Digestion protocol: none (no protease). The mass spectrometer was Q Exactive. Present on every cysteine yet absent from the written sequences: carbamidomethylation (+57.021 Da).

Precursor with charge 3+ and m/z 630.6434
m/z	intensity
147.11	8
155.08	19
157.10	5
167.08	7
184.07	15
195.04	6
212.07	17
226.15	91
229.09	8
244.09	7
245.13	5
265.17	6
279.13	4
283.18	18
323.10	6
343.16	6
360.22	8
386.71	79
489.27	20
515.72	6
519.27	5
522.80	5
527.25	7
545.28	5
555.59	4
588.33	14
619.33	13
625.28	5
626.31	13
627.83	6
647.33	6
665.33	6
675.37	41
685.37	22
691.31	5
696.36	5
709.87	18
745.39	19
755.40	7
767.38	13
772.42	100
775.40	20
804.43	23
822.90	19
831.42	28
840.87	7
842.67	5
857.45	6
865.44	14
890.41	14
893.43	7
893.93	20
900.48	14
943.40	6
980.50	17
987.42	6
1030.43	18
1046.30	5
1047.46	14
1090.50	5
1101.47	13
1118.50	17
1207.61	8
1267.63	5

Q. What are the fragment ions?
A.
  147.11 y1
  360.22 y3
  489.27 y4
  588.33 y5
  675.37 y6
  772.42 y7
  386.71 y7^2
  900.48 y9
  709.87 y14^2
  767.38 y15^2
  229.09 b2
  1047.46 b10
  1118.50 b11
  755.40 y7-NH3
  822.90 y16-NH3^2
  212.07 b2-NH3
  1030.43 b10-NH3
  515.72 b10-NH3^2
  1101.47 b11-NH3
  1090.50 a11
  244.09 internal-QD
  343.16 internal-VEN
  527.25 internal-PSVEN
  626.31 internal-PSVENV

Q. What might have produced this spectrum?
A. NNQDFRGSAGAPSVENVK, confident